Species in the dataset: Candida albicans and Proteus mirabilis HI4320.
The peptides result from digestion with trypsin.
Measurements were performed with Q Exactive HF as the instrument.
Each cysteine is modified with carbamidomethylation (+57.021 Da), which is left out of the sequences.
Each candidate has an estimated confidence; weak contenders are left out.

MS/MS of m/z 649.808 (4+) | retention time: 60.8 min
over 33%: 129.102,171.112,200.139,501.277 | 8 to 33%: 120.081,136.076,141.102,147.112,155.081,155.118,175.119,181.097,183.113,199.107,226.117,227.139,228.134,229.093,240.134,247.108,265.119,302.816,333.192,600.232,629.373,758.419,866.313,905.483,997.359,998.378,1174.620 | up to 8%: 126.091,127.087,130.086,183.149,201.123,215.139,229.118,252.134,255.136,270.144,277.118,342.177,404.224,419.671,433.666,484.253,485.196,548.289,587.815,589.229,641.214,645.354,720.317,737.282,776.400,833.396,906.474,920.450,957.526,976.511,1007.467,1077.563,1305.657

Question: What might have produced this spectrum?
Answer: NIPTPGAGSDDHEMPTAFEKPATGR (very high)

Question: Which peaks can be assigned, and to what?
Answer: 175.12: y(1) +R | 404.22: y(4) +ATG | 501.28: y(5) +P | 629.37: y(6) +K | 758.42: y(7) +E | 905.48: y(8) +F | 976.51: y(9) +A | 1077.56: y(10) +T | 1174.62: y(11) +P | 587.82: y(11)++ | 1305.66: y(12) +M | 228.13: b(2) +NI | 484.25: y(5)-NH3 | 200.14: a(2) | 226.12: int. PGA | 252.13: int. PTA-H2O | 270.14: int. PTA | 485.20: int. PGAGSD | 120.08: Imm-F